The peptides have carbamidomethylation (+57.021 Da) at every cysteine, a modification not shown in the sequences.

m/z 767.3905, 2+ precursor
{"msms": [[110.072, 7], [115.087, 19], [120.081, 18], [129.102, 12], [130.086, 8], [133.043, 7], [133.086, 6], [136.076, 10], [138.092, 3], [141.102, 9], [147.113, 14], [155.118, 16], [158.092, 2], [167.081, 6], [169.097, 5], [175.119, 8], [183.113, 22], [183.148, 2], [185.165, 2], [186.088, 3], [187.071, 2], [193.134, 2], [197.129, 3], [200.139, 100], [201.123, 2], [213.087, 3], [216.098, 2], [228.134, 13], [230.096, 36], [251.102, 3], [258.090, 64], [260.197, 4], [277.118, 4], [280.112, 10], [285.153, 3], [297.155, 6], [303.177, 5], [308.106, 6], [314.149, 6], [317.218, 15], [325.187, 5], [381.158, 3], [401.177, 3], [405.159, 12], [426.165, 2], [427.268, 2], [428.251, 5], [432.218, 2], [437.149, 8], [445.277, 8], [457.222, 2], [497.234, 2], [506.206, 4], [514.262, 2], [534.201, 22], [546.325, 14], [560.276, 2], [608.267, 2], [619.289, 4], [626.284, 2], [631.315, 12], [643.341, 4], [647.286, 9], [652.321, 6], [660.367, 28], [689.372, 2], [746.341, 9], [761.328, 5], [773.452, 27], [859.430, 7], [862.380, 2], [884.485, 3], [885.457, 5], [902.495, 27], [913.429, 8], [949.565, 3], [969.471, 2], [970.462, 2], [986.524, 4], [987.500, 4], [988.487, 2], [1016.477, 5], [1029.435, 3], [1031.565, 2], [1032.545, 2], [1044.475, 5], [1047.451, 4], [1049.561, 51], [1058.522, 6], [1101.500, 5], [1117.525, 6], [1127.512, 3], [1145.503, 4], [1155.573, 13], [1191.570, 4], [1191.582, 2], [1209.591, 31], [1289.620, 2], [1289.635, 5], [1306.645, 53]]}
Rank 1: NLPCFEINTQGLK [confident]
Modified residues: only the fixed ones
Theoretical neutral mass: 1532.7657 Da
Precursor mass error: +0.5 ppm
Cleavages seen: 11 of 12
Stretches of unproven order: N1-L2
Matched peaks:
mz,ion
120.081,imm(F)
129.102,y1-H2O
130.086,y1-NH3
133.043,imm(C(cam))
147.113,y1
158.092,int. QG-CO
186.088,int. QG
200.139,a2
216.098,int. NT
228.134,b2
230.096,int. PC-CO
258.090,int. PC
260.197,y2
277.118,int. FE
280.112,int. CF-CO
308.106,int. CF
317.218,y3
325.187,b3
401.177,int. NTQG
405.159,int. PCF
427.268,y4-H2O
428.251,y4-NH3
437.149,int. CFE
445.277,y4
534.201,int. PCFE
546.325,y5
643.341,y6-NH3
647.286,int. PCFEI
660.367,y6
761.328,b6
773.452,y7
884.485,y8-H2O
902.495,y8
1049.561,y9
1191.582,y10-H2O
1209.591,y10
1289.620,y11-NH3
1306.645,y11

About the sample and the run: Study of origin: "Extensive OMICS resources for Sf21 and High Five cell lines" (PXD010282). The study covers Spodoptera frugiperda and Trichoplusia ni. Conditions of this sample: strain: Sf21; material: cells; extract: tryptic peptides, high pH reversed-phase prefractionated; method: MaxQuant Andromeda peak list, HCD FTMS. The peptides come from proteins digested with trypsin. The peak lists were processed by MaxQuant, which moves fragments of known charge to their 1+ m/z.